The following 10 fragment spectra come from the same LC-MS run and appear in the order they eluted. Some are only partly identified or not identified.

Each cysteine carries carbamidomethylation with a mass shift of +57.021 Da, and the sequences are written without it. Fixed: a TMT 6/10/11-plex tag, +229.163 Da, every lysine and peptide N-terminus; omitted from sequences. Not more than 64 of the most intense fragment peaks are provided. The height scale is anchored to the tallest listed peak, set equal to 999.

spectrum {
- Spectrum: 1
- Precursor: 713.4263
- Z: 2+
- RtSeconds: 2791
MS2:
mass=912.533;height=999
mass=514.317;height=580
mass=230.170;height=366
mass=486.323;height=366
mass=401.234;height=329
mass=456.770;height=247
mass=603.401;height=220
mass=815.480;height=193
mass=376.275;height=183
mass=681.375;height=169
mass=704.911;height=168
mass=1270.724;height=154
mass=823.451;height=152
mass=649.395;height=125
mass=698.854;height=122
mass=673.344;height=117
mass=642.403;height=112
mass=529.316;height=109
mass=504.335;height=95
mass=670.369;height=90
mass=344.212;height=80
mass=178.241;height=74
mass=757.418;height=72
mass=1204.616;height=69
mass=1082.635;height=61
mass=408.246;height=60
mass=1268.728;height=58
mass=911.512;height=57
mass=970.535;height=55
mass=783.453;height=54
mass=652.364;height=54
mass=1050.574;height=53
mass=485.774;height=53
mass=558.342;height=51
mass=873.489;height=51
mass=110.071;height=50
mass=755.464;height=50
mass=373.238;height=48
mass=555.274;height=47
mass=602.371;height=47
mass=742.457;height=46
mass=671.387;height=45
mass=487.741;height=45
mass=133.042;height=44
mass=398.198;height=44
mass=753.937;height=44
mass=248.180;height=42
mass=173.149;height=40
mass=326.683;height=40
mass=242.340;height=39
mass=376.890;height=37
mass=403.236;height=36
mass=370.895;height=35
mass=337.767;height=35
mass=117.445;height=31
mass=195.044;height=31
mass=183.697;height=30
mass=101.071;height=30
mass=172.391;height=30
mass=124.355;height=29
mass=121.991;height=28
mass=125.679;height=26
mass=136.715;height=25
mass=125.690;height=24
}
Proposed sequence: no confident match

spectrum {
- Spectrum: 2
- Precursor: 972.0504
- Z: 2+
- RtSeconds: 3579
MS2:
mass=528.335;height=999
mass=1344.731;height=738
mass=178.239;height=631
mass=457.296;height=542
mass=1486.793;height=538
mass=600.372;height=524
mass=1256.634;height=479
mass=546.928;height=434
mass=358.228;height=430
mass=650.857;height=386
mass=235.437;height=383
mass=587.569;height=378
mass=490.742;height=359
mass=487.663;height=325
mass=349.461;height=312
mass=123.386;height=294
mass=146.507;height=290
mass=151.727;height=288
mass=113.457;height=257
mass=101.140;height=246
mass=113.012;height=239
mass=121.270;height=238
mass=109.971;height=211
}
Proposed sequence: unknown

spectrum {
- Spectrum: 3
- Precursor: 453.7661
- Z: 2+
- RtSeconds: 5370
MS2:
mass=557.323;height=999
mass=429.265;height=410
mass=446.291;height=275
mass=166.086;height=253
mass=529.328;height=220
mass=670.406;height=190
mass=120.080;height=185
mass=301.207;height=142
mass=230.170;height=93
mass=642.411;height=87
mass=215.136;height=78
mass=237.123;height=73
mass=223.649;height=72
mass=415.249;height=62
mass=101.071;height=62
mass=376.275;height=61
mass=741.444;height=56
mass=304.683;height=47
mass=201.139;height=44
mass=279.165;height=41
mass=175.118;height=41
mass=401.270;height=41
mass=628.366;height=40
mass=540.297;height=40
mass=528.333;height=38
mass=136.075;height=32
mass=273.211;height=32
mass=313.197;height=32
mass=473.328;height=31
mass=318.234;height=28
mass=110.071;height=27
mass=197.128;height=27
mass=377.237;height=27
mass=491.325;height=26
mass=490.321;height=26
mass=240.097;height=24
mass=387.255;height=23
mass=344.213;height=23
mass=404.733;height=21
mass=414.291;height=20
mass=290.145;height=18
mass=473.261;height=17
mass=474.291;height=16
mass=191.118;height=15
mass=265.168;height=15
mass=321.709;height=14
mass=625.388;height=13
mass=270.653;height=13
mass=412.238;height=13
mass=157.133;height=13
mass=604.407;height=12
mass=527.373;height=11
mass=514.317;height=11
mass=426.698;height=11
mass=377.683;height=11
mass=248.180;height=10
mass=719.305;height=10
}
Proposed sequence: not identified

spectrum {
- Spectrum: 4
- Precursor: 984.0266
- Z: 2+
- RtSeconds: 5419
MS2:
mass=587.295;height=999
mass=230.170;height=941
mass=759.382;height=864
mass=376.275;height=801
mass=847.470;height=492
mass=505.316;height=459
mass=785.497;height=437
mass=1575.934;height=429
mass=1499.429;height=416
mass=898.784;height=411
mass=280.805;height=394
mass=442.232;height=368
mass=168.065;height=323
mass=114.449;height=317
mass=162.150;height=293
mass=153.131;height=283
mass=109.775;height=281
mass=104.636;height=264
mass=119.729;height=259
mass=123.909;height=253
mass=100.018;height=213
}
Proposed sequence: NQDATVYVGGLDEK (0.90)
Ion assignments: 230.170 intact tag; 376.275 y1; 505.316 y2; 587.295 b3; 759.382 b5; 847.470 y6

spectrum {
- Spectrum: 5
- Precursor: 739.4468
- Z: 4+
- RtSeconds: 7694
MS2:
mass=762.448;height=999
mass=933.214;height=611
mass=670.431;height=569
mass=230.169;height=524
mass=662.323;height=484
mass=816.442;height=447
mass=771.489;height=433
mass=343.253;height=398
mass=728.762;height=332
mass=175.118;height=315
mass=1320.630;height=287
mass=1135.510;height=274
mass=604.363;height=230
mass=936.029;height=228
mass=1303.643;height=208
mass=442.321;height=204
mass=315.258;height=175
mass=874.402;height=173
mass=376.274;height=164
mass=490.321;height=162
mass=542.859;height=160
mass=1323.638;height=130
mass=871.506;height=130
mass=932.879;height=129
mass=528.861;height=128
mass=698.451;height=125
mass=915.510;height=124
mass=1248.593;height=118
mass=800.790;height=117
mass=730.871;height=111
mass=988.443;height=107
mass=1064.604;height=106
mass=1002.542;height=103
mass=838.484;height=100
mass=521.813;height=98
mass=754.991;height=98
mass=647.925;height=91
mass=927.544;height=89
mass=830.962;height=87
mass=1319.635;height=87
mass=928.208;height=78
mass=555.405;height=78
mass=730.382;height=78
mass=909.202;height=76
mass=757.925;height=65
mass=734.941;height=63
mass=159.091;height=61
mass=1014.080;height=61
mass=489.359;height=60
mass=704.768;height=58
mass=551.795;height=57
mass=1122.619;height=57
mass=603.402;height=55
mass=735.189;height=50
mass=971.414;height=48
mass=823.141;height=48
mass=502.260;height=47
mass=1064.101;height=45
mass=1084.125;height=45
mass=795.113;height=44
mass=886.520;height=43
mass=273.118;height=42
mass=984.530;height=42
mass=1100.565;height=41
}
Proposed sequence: unidentified

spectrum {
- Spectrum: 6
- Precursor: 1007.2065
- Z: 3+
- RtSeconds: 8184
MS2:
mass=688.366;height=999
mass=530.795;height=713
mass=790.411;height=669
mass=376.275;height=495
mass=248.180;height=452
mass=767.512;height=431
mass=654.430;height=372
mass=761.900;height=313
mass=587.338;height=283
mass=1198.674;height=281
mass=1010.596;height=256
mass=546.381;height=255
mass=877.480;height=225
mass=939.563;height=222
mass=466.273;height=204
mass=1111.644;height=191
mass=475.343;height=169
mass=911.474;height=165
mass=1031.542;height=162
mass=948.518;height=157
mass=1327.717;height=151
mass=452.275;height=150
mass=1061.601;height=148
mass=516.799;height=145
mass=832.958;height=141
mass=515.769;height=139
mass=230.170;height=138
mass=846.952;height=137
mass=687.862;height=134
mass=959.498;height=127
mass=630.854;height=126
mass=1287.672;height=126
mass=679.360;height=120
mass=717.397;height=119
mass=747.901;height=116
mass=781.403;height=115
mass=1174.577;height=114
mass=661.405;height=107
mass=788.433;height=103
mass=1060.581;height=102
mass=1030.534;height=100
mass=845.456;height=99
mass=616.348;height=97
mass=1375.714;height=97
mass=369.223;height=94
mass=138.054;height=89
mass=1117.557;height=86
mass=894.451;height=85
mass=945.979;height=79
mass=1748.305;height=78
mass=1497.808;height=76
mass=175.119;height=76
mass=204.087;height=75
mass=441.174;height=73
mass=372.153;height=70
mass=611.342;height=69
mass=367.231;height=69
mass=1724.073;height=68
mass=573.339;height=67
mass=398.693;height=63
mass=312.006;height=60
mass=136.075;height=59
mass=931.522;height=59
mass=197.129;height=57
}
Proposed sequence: no reliable match

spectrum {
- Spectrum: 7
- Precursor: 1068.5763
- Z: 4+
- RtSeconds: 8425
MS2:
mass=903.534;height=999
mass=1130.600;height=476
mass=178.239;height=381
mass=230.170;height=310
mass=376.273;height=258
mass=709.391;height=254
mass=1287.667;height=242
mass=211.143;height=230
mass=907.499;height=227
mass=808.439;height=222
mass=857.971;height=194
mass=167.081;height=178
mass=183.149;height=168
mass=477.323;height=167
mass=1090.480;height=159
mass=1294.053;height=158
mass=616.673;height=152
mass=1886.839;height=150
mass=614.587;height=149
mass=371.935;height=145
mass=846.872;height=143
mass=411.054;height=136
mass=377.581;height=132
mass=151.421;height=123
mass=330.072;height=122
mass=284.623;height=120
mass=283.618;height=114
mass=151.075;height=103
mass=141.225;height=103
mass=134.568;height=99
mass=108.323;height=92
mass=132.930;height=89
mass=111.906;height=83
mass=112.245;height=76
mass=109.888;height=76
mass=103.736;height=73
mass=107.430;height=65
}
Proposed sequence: unidentified

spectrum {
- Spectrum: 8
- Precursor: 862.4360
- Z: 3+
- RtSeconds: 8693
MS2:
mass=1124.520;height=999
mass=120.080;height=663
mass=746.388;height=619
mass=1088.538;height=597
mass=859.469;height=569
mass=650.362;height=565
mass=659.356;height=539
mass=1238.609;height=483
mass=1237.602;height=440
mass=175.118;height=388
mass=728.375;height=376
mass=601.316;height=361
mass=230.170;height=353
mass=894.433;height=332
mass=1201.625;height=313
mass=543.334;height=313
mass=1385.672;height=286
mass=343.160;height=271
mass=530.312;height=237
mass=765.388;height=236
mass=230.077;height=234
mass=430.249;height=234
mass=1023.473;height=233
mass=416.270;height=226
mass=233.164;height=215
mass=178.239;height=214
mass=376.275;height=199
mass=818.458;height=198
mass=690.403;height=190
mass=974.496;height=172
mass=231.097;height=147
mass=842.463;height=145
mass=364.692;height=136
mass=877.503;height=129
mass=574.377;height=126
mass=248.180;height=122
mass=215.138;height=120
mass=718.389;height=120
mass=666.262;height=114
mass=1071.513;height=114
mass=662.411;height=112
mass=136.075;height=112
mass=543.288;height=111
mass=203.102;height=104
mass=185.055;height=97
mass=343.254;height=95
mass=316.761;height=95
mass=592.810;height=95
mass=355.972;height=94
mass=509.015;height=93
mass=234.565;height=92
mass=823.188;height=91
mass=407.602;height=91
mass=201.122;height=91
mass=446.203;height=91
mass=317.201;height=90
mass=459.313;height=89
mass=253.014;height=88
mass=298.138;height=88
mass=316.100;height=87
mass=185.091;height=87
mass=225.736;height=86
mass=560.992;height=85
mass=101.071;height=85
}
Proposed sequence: no confident match

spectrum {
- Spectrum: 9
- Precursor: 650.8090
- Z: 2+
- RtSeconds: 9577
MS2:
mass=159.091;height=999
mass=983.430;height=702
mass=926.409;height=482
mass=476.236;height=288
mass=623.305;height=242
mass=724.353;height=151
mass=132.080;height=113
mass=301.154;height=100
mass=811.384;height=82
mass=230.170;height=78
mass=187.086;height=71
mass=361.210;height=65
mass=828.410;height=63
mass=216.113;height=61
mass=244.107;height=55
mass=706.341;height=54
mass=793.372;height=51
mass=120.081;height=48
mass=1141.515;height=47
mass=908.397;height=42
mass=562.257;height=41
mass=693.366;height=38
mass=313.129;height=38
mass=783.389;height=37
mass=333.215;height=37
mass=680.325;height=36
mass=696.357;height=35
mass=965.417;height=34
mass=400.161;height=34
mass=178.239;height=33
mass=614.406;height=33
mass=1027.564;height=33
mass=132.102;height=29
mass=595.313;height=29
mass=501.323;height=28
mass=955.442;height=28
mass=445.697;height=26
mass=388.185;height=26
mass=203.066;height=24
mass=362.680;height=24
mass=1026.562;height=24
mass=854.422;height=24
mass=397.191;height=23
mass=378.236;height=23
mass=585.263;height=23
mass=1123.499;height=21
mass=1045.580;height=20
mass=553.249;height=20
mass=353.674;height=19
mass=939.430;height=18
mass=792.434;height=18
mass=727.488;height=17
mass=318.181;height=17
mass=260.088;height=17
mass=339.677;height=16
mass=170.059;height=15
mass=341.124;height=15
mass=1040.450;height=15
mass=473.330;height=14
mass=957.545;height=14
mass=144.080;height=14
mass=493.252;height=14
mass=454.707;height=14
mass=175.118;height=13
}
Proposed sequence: no reliable match

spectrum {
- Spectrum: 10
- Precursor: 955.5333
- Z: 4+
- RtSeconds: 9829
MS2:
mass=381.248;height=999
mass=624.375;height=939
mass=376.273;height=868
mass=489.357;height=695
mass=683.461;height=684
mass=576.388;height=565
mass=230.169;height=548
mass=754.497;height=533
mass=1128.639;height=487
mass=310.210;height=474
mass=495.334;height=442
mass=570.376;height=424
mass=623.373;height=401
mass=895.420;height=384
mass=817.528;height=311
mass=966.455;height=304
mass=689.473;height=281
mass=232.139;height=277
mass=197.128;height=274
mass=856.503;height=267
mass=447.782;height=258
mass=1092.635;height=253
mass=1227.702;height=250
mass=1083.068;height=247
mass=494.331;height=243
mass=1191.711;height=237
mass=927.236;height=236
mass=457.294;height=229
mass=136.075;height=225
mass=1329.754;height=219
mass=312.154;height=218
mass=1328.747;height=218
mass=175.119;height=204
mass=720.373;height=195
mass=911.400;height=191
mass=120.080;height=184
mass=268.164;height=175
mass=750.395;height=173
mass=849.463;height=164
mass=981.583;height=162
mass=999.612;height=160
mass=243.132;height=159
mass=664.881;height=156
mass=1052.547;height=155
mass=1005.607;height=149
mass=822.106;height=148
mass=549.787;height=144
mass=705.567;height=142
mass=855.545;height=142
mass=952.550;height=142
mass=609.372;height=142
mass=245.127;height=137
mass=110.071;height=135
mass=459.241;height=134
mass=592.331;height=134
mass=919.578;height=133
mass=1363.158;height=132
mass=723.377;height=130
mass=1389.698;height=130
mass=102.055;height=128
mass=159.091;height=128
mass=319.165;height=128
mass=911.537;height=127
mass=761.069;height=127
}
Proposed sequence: no peptide assigned

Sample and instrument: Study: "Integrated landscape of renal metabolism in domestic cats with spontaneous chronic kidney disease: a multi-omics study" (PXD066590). The sample was obtained from Felis catus. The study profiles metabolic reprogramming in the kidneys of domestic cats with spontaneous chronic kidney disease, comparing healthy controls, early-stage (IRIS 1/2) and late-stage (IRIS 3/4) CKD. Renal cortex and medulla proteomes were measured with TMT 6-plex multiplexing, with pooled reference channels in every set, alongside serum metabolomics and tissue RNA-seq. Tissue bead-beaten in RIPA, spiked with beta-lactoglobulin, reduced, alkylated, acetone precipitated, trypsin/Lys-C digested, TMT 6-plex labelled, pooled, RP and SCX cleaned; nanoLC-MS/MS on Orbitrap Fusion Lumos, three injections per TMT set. Conditions of this sample: material: kidney cortex. The proteins had been digested by trypsin. The instrument was Orbitrap Fusion Lumos.